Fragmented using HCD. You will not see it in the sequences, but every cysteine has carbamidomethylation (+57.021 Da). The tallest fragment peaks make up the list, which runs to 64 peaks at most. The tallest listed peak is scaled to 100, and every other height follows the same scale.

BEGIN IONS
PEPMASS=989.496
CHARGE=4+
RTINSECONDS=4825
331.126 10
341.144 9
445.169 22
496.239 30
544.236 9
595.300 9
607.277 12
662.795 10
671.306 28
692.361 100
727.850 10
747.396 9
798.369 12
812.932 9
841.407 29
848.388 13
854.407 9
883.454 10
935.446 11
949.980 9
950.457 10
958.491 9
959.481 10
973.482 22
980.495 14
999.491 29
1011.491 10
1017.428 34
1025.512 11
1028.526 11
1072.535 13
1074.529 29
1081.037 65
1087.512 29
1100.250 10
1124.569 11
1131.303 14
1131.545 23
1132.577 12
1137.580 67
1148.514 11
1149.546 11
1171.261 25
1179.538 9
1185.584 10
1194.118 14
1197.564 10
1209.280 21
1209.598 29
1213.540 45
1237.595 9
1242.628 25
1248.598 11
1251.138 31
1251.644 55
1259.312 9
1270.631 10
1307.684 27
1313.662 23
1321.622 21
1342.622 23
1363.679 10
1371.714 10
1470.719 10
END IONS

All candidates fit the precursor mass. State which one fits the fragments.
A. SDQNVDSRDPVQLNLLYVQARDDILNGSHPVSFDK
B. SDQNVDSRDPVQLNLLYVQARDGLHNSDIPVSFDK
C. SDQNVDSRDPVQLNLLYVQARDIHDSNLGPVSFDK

Candidate A, SDQNVDSRDPVQLNLLYVQARDDILNGSHPVSFDK. In terms of matched b and y ions, the counts are 25 for A, 21 for B and 21 for C.

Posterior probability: 99%
Matched peaks:
y4: 496.239
y5: 595.300
y6: 692.361
y9: 973.482
y10: 1087.512
y12: 1313.662
y17++: 949.980
y18++: 999.491
y19++: 1081.037
y20++: 1137.580
y21++: 1194.118
y22++: 1251.138
y23++: 1307.684
y24++: 1371.714
y33+++: 1251.644
b3: 331.126
b4: 445.169
b5: 544.236
b9: 1017.428
b11: 1213.540
b11++: 607.277
b12++: 671.306
b13++: 727.850
b15++: 841.407
b23++: 1321.622
y19-NH3++: 1072.535
y22-NH3++: 1242.628
b12-NH3++: 662.795